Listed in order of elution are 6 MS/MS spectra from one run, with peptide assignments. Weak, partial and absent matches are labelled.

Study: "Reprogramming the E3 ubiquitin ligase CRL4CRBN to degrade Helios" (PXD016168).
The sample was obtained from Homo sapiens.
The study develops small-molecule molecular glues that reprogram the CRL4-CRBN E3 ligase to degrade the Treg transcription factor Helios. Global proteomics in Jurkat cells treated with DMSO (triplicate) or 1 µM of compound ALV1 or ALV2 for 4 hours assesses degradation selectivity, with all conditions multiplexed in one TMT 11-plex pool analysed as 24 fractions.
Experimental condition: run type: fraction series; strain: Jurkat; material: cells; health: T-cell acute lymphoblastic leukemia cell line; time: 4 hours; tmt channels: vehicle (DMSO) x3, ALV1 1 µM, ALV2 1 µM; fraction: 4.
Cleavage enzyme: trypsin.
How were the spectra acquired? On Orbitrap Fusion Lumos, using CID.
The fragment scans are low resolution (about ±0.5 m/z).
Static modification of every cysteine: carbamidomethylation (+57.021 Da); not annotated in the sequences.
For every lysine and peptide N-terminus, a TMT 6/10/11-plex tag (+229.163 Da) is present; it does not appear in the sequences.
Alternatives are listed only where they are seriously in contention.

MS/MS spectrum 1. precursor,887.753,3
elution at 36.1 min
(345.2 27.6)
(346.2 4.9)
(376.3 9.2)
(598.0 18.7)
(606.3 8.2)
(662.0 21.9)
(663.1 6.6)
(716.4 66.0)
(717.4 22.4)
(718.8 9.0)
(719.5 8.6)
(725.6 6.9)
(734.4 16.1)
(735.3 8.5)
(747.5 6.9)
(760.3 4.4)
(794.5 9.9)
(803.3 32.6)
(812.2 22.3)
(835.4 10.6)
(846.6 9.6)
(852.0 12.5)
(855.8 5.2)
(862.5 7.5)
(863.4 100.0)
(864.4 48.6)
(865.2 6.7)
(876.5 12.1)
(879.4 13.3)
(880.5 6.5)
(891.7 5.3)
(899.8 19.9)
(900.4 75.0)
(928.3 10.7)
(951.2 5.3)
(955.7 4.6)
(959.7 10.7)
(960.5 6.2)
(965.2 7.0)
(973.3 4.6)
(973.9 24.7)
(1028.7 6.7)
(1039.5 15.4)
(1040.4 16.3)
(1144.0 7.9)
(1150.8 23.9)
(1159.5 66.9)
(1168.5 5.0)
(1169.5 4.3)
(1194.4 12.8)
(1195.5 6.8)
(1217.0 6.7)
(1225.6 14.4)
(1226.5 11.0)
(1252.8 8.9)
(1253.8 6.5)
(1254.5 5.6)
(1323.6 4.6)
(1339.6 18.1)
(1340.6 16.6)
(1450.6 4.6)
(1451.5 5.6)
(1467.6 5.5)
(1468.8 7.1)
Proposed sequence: N(+0.98)NFGAEPPHQNGECYPNEK
Probability correct: 0.55
Next best: NN(+0.98)FGAEPPHQNGECYPNEK (0.45)
Assignments (best match):
(345.2 27.6) <b1+>
(346.2 4.9) <unassigned>
(376.3 9.2) <y1+>
(598.0 18.7) <b9++>
(606.3 8.2) <b3+>
(662.0 21.9) <b10++>
(663.1 6.6) <unassigned>
(716.4 66.0) <y4+>
(717.4 22.4) <y4+ isotope>
(718.8 9.0) <b11++>
(719.5 8.6) <unassigned>
(725.6 6.9) <unassigned>
(734.4 16.1) <b5+ or y10++>
(735.3 8.5) <unassigned>
(747.5 6.9) <b12++>
(760.3 4.4) <unassigned>
(794.5 9.9) <unassigned>
(803.3 32.6) <y11++>
(812.2 22.3) <b13++>
(835.4 10.6) <a6+>
(846.6 9.6) <unassigned>
(852.0 12.5) <unassigned>
(855.8 5.2) <unassigned>
(862.5 7.5) <y5-NH3+>
(863.4 100.0) <b6+>
(864.4 48.6) <b6+ isotope>
(865.2 6.7) <unassigned>
(876.5 12.1) <unassigned>
(879.4 13.3) <y5+>
(880.5 6.5) <y5+ isotope>
(891.7 5.3) <unassigned>
(899.8 19.9) <y13++>
(900.4 75.0) <unassigned>
(928.3 10.7) <unassigned>
(951.2 5.3) <unassigned>
(955.7 4.6) <unassigned>
(959.7 10.7) <unassigned>
(960.5 6.2) <b7+>
(965.2 7.0) <unassigned>
(973.3 4.6) <b15++>
(973.9 24.7) <unassigned>
(1028.7 6.7) <y16++>
(1039.5 15.4) <y6+>
(1040.4 16.3) <b8-NH3+>
(1144.0 7.9) <unassigned>
(1150.8 23.9) <unassigned>
(1159.5 66.9) <y18++>
(1168.5 5.0) <y7+>
(1169.5 4.3) <y7+ isotope>
(1194.4 12.8) <b9+>
(1195.5 6.8) <b9+ isotope>
(1217.0 6.7) <unassigned>
(1225.6 14.4) <y8+>
(1226.5 11.0) <y8+ isotope>
(1252.8 8.9) <unassigned>
(1253.8 6.5) <unassigned>
(1254.5 5.6) <unassigned>
(1323.6 4.6) <unassigned>
(1339.6 18.1) <y9+>
(1340.6 16.6) <y9+ isotope>
(1450.6 4.6) <y10-NH3+>
(1451.5 5.6) <unassigned>
(1467.6 5.5) <y10+>
(1468.8 7.1) <unassigned>

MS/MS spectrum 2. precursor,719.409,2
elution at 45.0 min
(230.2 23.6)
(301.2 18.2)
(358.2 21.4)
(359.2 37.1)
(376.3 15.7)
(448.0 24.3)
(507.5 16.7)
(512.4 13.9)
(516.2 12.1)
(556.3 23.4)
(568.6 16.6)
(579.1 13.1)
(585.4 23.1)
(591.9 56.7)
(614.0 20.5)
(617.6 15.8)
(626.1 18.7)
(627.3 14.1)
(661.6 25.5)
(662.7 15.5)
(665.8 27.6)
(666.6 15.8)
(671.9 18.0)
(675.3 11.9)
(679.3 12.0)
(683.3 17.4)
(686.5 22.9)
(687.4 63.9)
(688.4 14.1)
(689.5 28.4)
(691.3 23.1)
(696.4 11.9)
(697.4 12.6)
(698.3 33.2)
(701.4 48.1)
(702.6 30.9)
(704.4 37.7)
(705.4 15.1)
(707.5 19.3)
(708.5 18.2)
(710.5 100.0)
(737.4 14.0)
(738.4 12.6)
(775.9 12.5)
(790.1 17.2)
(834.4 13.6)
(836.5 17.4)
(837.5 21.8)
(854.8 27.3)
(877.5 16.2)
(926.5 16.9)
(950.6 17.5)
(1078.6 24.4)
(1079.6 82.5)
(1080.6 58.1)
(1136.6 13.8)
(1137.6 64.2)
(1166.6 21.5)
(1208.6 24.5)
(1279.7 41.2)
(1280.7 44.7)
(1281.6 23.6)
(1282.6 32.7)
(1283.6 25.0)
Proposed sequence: AGPGPGAVLESPR with an M+1 precursor
Probability correct: 0.99
Theoretical neutral mass: 1435.7986 Da; Intensity explained: 19%; Bonds covered: 6 of 12
Assignments:
(230.2 23.6) <unassigned>
(301.2 18.2) <b1+>
(358.2 21.4) <b2+>
(359.2 37.1) <y3+>
(376.3 15.7) <unassigned>
(448.0 24.3) <unassigned>
(507.5 16.7) <unassigned>
(512.4 13.9) <b4+>
(516.2 12.1) <unassigned>
(556.3 23.4) <unassigned>
(568.6 16.6) <unassigned>
(579.1 13.1) <unassigned>
(585.4 23.1) <unassigned>
(591.9 56.7) <unassigned>
(614.0 20.5) <unassigned>
(617.6 15.8) <unassigned>
(626.1 18.7) <unassigned>
(627.3 14.1) <unassigned>
(661.6 25.5) <unassigned>
(662.7 15.5) <unassigned>
(665.8 27.6) <unassigned>
(666.6 15.8) <unassigned>
(671.9 18.0) <unassigned>
(675.3 11.9) <unassigned>
(679.3 12.0) <unassigned>
(683.3 17.4) <y6-NH3+>
(686.5 22.9) <unassigned>
(687.4 63.9) <unassigned>
(688.4 14.1) <unassigned>
(689.5 28.4) <unassigned>
(691.3 23.1) <unassigned>
(696.4 11.9) <unassigned>
(697.4 12.6) <unassigned>
(698.3 33.2) <unassigned>
(701.4 48.1) <unassigned>
(702.6 30.9) <unassigned>
(704.4 37.7) <unassigned>
(705.4 15.1) <unassigned>
(707.5 19.3) <unassigned>
(708.5 18.2) <unassigned>
(710.5 100.0) <unassigned>
(737.4 14.0) <b7+>
(738.4 12.6) <unassigned>
(775.9 12.5) <unassigned>
(790.1 17.2) <unassigned>
(834.4 13.6) <unassigned>
(836.5 17.4) <b8+>
(837.5 21.8) <unassigned>
(854.8 27.3) <unassigned>
(877.5 16.2) <unassigned>
(926.5 16.9) <unassigned>
(950.6 17.5) <unassigned>
(1078.6 24.4) <b10+>
(1079.6 82.5) <y11+>
(1080.6 58.1) <y11+ isotope>
(1136.6 13.8) <y12+>
(1137.6 64.2) <unassigned>
(1166.6 21.5) <unassigned>
(1208.6 24.5) <unassigned>
(1279.7 41.2) <unassigned>
(1280.7 44.7) <unassigned>
(1281.6 23.6) <unassigned>
(1282.6 32.7) <unassigned>
(1283.6 25.0) <unassigned>

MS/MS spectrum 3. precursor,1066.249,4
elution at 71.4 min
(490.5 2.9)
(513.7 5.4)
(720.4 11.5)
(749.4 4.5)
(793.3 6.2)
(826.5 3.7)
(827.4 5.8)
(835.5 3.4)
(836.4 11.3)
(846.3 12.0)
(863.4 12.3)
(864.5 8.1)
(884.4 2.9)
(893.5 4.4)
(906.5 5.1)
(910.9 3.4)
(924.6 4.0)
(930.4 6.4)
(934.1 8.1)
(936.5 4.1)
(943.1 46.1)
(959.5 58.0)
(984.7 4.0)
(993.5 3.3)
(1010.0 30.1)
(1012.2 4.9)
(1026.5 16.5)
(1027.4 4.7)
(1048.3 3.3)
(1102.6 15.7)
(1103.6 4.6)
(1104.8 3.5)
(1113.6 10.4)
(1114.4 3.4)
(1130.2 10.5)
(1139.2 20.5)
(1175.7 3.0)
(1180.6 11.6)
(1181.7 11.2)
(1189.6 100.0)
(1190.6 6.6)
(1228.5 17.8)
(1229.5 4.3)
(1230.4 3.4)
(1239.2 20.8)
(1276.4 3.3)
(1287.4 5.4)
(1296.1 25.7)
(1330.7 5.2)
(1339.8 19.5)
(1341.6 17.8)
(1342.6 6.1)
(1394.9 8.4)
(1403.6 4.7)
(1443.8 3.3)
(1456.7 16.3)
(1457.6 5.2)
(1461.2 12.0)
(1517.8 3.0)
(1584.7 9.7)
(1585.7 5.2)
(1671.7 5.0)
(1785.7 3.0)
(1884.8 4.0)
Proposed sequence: QIS(+27.99)YNYSDLDQSNVTEETPEGEEHHPVADTENK
Probability correct: 0.85
Theoretical neutral mass: 4260.9613 Da; Intensity explained: 85%; Bonds covered: 19 of 32
Assignments:
(490.5 2.9) <unassigned>
(513.7 5.4) <unassigned>
(720.4 11.5) <y4+>
(749.4 4.5) <b4+>
(793.3 6.2) <unassigned>
(826.5 3.7) <unassigned>
(827.4 5.8) <unassigned>
(835.5 3.4) <y5+>
(836.4 11.3) <b12++>
(846.3 12.0) <y13++ or b5-NH3+>
(863.4 12.3) <b5+>
(864.5 8.1) <b5+ isotope>
(884.4 2.9) <unassigned>
(893.5 4.4) <unassigned>
(906.5 5.1) <y6+>
(910.9 3.4) <y14++>
(924.6 4.0) <unassigned>
(930.4 6.4) <unassigned>
(934.1 8.1) <unassigned>
(936.5 4.1) <unassigned>
(943.1 46.1) <b14++>
(959.5 58.0) <y15++>
(984.7 4.0) <unassigned>
(993.5 3.3) <unassigned>
(1010.0 30.1) <y16++>
(1012.2 4.9) <unassigned>
(1026.5 16.5) <b6+>
(1027.4 4.7) <b6+ isotope>
(1048.3 3.3) <unassigned>
(1102.6 15.7) <y8+>
(1103.6 4.6) <y8+ isotope>
(1104.8 3.5) <unassigned>
(1113.6 10.4) <b7+ or b17-H2O++>
(1114.4 3.4) <unassigned>
(1130.2 10.5) <y18-H2O++>
(1139.2 20.5) <y18++>
(1175.7 3.0) <unassigned>
(1180.6 11.6) <y19-H2O++>
(1181.7 11.2) <unassigned>
(1189.6 100.0) <y19++>
(1190.6 6.6) <unassigned>
(1228.5 17.8) <b8+>
(1229.5 4.3) <b8+ isotope>
(1230.4 3.4) <unassigned>
(1239.2 20.8) <y20++>
(1276.4 3.3) <unassigned>
(1287.4 5.4) <unassigned>
(1296.1 25.7) <y21++>
(1330.7 5.2) <y22-H2O++>
(1339.8 19.5) <y22++>
(1341.6 17.8) <b9+>
(1342.6 6.1) <b9+ isotope>
(1394.9 8.4) <y23-H2O++>
(1403.6 4.7) <y23++>
(1443.8 3.3) <b23++>
(1456.7 16.3) <b10+>
(1457.6 5.2) <b10+ isotope>
(1461.2 12.0) <y24++>
(1517.8 3.0) <y25++>
(1584.7 9.7) <b11+>
(1585.7 5.2) <b11+ isotope>
(1671.7 5.0) <b12+>
(1785.7 3.0) <b13+>
(1884.8 4.0) <b14+>

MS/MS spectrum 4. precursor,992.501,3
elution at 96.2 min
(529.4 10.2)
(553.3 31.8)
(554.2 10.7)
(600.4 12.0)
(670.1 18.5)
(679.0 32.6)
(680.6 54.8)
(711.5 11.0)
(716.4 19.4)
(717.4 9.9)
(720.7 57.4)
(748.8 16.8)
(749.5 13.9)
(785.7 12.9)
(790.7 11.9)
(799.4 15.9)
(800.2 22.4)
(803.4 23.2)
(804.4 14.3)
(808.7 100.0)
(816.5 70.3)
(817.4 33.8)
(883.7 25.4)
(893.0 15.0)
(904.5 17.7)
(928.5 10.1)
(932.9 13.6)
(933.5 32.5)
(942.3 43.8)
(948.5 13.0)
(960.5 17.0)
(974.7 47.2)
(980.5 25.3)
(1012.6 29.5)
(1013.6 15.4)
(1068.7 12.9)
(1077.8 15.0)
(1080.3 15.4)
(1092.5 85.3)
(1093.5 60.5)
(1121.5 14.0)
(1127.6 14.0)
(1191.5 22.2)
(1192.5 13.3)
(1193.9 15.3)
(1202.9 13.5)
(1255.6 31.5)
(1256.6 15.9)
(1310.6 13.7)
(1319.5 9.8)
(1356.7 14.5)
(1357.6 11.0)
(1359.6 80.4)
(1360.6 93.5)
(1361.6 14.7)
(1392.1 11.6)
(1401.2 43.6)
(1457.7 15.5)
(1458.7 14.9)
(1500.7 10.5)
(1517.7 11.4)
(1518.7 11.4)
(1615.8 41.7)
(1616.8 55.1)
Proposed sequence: ISVASEPVDQTTGTPAVTSTSYSQYR with an M+1 precursor
Probability correct: 0.80
Next best: ISVASEPVDQ(+0.98)TTGTPAVTSTSYSQYR (0.20)
Assignments (best match):
(529.4 10.2) <b3+>
(553.3 31.8) <y4+>
(554.2 10.7) <y4+ isotope>
(600.4 12.0) <b4+>
(670.1 18.5) <unassigned>
(679.0 32.6) <b11++>
(680.6 54.8) <y12++>
(711.5 11.0) <unassigned>
(716.4 19.4) <y5+>
(717.4 9.9) <y5+ isotope>
(720.7 57.4) <unassigned>
(748.8 16.8) <unassigned>
(749.5 13.9) <unassigned>
(785.7 12.9) <unassigned>
(790.7 11.9) <unassigned>
(799.4 15.9) <b14-H2O++ or b6-NH3+>
(800.2 22.4) <unassigned>
(803.4 23.2) <y6+>
(804.4 14.3) <y6+ isotope>
(808.7 100.0) <b14++>
(816.5 70.3) <b6+>
(817.4 33.8) <b6+ isotope>
(883.7 25.4) <unassigned>
(893.0 15.0) <unassigned>
(904.5 17.7) <y7+>
(928.5 10.1) <unassigned>
(932.9 13.6) <unassigned>
(933.5 32.5) <unassigned>
(942.3 43.8) <b17++>
(948.5 13.0) <unassigned>
(960.5 17.0) <unassigned>
(974.7 47.2) <unassigned>
(980.5 25.3) <unassigned>
(1012.6 29.5) <b8+>
(1013.6 15.4) <b8+ isotope>
(1068.7 12.9) <unassigned>
(1077.8 15.0) <b20-H2O++>
(1080.3 15.4) <y20++>
(1092.5 85.3) <y9+>
(1093.5 60.5) <y9+ isotope>
(1121.5 14.0) <unassigned>
(1127.6 14.0) <b9+>
(1191.5 22.2) <y10+>
(1192.5 13.3) <y10+ isotope>
(1193.9 15.3) <unassigned>
(1202.9 13.5) <unassigned>
(1255.6 31.5) <b10+ or b23++>
(1256.6 15.9) <unassigned>
(1310.6 13.7) <unassigned>
(1319.5 9.8) <b24++>
(1356.7 14.5) <b11+>
(1357.6 11.0) <b11+ isotope>
(1359.6 80.4) <y12+>
(1360.6 93.5) <unassigned>
(1361.6 14.7) <unassigned>
(1392.1 11.6) <unassigned>
(1401.2 43.6) <b25++>
(1457.7 15.5) <b12+>
(1458.7 14.9) <b12+ isotope>
(1500.7 10.5) <y14-NH3+>
(1517.7 11.4) <y14+>
(1518.7 11.4) <y14+ isotope>
(1615.8 41.7) <b14+>
(1616.8 55.1) <unassigned>

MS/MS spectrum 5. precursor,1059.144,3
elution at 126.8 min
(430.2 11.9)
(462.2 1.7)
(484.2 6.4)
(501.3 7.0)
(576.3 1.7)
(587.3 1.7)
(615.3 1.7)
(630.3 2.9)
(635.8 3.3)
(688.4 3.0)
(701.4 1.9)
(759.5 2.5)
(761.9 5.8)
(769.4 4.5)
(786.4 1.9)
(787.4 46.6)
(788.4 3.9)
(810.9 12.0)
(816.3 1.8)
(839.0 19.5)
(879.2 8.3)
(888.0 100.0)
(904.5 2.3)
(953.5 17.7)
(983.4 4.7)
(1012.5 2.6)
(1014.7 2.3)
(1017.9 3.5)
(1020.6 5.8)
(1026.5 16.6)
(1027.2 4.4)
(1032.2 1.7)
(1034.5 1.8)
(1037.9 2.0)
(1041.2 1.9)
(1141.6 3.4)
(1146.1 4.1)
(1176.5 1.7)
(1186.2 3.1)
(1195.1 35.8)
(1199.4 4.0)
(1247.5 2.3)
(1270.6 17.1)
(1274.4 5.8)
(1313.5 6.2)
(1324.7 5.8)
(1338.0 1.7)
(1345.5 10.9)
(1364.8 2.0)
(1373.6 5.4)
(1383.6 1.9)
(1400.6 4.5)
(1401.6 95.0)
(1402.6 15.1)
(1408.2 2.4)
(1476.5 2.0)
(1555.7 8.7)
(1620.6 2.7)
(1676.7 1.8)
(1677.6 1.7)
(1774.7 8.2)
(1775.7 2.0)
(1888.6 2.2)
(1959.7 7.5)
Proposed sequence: MPETVPQEEMPGPPLNSES(+79.97)GEEAPTGR
Probability correct: 0.90
Next best: MPETVPQEEMPGPPLNS(+79.97)ESGEEAPTGR (0.10)
Theoretical neutral mass: 3174.4090 Da; Intensity explained: 86%; Bonds covered: 16 of 26
Assignments (best match):
(430.2 11.9) <y4+>
(462.2 1.7) <unassigned>
(484.2 6.4) <y5-NH3+>
(501.3 7.0) <y5+>
(576.3 1.7) <unassigned>
(587.3 1.7) <b3+>
(615.3 1.7) <unassigned>
(630.3 2.9) <y6+>
(635.8 3.3) <b9++>
(688.4 3.0) <b4+>
(701.4 1.9) <unassigned>
(759.5 2.5) <unassigned>
(761.9 5.8) <y15-H3PO4++>
(769.4 4.5) <b5-H2O+>
(786.4 1.9) <unassigned>
(787.4 46.6) <b5+>
(788.4 3.9) <b5+ isotope>
(810.9 12.0) <y15++>
(816.3 1.8) <y8+>
(839.0 19.5) <y17-H3PO4++>
(879.2 8.3) <y17-H2O++ or y17-NH3++>
(888.0 100.0) <y17++>
(904.5 2.3) <y18-H3PO4++>
(953.5 17.7) <y18++>
(983.4 4.7) <y9+>
(1012.5 2.6) <b7+>
(1014.7 2.3) <unassigned>
(1017.9 3.5) <y19++>
(1020.6 5.8) <unassigned>
(1026.5 16.6) <p-H3PO4+++>
(1027.2 4.4) <unassigned>
(1032.2 1.7) <unassigned>
(1034.5 1.8) <unassigned>
(1037.9 2.0) <unassigned>
(1041.2 1.9) <unassigned>
(1141.6 3.4) <b8+>
(1146.1 4.1) <y22-H3PO4++>
(1176.5 1.7) <unassigned>
(1186.2 3.1) <unassigned>
(1195.1 35.8) <y22++>
(1199.4 4.0) <y11+>
(1247.5 2.3) <unassigned>
(1270.6 17.1) <b9+>
(1274.4 5.8) <unassigned>
(1313.5 6.2) <y12+>
(1324.7 5.8) <b23-H3PO4++>
(1338.0 1.7) <unassigned>
(1345.5 10.9) <unassigned>
(1364.8 2.0) <unassigned>
(1373.6 5.4) <unassigned>
(1383.6 1.9) <unassigned>
(1400.6 4.5) <unassigned>
(1401.6 95.0) <b10+>
(1402.6 15.1) <b10+ isotope>
(1408.2 2.4) <y26++>
(1476.5 2.0) <unassigned>
(1555.7 8.7) <b12+>
(1620.6 2.7) <y15+>
(1676.7 1.8) <y17-H3PO4+>
(1677.6 1.7) <unassigned>
(1774.7 8.2) <y17+>
(1775.7 2.0) <y17+ isotope>
(1888.6 2.2) <unassigned>
(1959.7 7.5) <unassigned>

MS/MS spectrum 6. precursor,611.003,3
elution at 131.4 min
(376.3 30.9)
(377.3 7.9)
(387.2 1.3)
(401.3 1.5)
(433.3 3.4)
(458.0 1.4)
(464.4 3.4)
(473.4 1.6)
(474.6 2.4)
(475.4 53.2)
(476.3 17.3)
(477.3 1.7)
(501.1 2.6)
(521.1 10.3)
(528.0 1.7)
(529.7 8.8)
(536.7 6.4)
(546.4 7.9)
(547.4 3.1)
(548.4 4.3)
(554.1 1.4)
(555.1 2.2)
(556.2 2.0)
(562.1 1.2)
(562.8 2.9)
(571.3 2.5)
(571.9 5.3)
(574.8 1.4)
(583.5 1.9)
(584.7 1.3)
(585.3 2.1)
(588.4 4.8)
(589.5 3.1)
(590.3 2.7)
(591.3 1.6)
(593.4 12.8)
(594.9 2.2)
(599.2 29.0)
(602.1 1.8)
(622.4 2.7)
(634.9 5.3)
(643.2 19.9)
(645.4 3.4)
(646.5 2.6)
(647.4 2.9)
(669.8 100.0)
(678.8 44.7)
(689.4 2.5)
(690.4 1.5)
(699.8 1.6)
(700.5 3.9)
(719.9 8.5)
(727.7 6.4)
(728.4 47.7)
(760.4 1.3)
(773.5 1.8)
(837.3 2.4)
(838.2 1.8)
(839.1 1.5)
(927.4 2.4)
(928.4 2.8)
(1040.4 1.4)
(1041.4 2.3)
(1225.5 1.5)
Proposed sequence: VYCCDLTTLVK with an M+1 precursor
Probability correct: 0.99
Theoretical neutral mass: 1828.9833 Da; Intensity explained: 52%; Bonds covered: 7 of 10
Assignments:
(376.3 30.9) <y1+>
(377.3 7.9) <y1+ isotope>
(387.2 1.3) <unassigned>
(401.3 1.5) <unassigned>
(433.3 3.4) <unassigned>
(458.0 1.4) <unassigned>
(464.4 3.4) <unassigned>
(473.4 1.6) <unassigned>
(474.6 2.4) <unassigned>
(475.4 53.2) <y2+>
(476.3 17.3) <y2+ isotope>
(477.3 1.7) <unassigned>
(501.1 2.6) <unassigned>
(521.1 10.3) <b6++>
(528.0 1.7) <unassigned>
(529.7 8.8) <unassigned>
(536.7 6.4) <unassigned>
(546.4 7.9) <unassigned>
(547.4 3.1) <unassigned>
(548.4 4.3) <unassigned>
(554.1 1.4) <unassigned>
(555.1 2.2) <unassigned>
(556.2 2.0) <unassigned>
(562.1 1.2) <unassigned>
(562.8 2.9) <unassigned>
(571.3 2.5) <unassigned>
(571.9 5.3) <unassigned>
(574.8 1.4) <unassigned>
(583.5 1.9) <unassigned>
(584.7 1.3) <unassigned>
(585.3 2.1) <unassigned>
(588.4 4.8) <y3+>
(589.5 3.1) <unassigned>
(590.3 2.7) <unassigned>
(591.3 1.6) <unassigned>
(593.4 12.8) <unassigned>
(594.9 2.2) <unassigned>
(599.2 29.0) <unassigned>
(602.1 1.8) <unassigned>
(622.4 2.7) <unassigned>
(634.9 5.3) <unassigned>
(643.2 19.9) <unassigned>
(645.4 3.4) <unassigned>
(646.5 2.6) <unassigned>
(647.4 2.9) <unassigned>
(669.8 100.0) <y9++>
(678.8 44.7) <b9++>
(689.4 2.5) <y4+>
(690.4 1.5) <unassigned>
(699.8 1.6) <unassigned>
(700.5 3.9) <unassigned>
(719.9 8.5) <unassigned>
(727.7 6.4) <unassigned>
(728.4 47.7) <unassigned>
(760.4 1.3) <unassigned>
(773.5 1.8) <unassigned>
(837.3 2.4) <unassigned>
(838.2 1.8) <unassigned>
(839.1 1.5) <unassigned>
(927.4 2.4) <b5+>
(928.4 2.8) <unassigned>
(1040.4 1.4) <unassigned>
(1041.4 2.3) <unassigned>
(1225.5 1.5) <unassigned>